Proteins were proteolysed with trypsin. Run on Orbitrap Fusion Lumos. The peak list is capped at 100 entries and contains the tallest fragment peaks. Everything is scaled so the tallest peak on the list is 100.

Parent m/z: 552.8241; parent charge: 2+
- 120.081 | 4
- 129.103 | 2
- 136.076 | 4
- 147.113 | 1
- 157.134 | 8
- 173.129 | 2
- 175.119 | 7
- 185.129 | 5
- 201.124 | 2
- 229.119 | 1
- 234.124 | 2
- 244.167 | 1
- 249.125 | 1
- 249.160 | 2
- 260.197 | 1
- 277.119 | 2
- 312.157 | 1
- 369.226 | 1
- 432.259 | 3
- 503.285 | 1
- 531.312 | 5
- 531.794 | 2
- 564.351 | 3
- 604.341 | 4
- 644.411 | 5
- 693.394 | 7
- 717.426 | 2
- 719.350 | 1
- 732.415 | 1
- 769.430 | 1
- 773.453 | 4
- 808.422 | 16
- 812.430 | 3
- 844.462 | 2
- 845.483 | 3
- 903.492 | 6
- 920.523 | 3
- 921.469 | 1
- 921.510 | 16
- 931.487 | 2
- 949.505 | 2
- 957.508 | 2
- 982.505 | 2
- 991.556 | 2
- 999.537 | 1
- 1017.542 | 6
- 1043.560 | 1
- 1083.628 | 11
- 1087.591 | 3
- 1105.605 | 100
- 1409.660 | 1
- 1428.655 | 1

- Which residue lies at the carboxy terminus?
  That is arginine (R).

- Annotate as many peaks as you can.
  175.119: y1 +R
432.259: y4 +GSL
644.411: y6 +IV
773.453: y7 +E
920.523: y8 +F
991.556: y9 +A
185.129: b2 +LA
903.492: y8-NH3
157.134: a2
120.081: immonium F

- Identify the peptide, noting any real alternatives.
  LAFEIVGSLR (0.99)
Probable second peptide in the scan: ALIDEYILR (2+), giving y4 564.351, y5 693.394, y6 808.422, y7 921.510